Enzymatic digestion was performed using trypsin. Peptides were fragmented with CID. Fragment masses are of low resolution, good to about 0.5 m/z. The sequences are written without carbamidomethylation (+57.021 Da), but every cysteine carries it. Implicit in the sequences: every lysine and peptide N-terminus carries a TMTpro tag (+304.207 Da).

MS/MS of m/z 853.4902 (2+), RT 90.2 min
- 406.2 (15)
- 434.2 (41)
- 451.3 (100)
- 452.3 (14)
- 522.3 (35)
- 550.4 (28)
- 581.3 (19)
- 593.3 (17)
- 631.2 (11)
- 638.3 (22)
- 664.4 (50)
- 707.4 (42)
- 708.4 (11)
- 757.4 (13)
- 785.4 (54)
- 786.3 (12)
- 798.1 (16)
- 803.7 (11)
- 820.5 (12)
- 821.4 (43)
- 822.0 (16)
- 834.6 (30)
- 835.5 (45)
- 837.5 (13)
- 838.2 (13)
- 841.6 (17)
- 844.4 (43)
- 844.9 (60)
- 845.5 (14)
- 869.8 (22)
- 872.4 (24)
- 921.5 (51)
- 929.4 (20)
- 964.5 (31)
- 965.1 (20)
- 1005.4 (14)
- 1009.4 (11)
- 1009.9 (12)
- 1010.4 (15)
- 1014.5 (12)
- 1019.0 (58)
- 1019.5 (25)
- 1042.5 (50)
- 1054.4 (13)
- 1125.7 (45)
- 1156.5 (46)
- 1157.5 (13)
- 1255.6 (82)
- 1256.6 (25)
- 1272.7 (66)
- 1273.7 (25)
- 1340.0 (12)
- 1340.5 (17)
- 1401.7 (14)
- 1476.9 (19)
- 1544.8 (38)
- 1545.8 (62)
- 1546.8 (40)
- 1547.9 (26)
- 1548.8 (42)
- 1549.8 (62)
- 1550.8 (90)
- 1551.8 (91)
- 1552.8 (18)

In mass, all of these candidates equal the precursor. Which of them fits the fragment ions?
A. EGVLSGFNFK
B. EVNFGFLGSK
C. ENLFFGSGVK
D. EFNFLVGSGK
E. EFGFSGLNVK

Answer: E

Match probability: 0.99
Fragment assignments: 406.2 (a1) | 434.2 (b1) | 451.3 (y1) | 452.3 (y1 13C) | 550.4 (y2) | 581.3 (b2) | 638.3 (b3) | 664.4 (y3) | 757.4 (a4) | 785.4 (b4) | 786.3 (b4 13C) | 834.6 (y5) | 844.4 (p-18^2) | 872.4 (b5) | 921.5 (y6) | 929.4 (b6) | 1014.5 (a7) | 1042.5 (b7) | 1125.7 (y8) | 1156.5 (b8) | 1157.5 (b8 13C) | 1255.6 (b9) | 1256.6 (b9 13C) | 1272.7 (y9) | 1273.7 (y9 13C)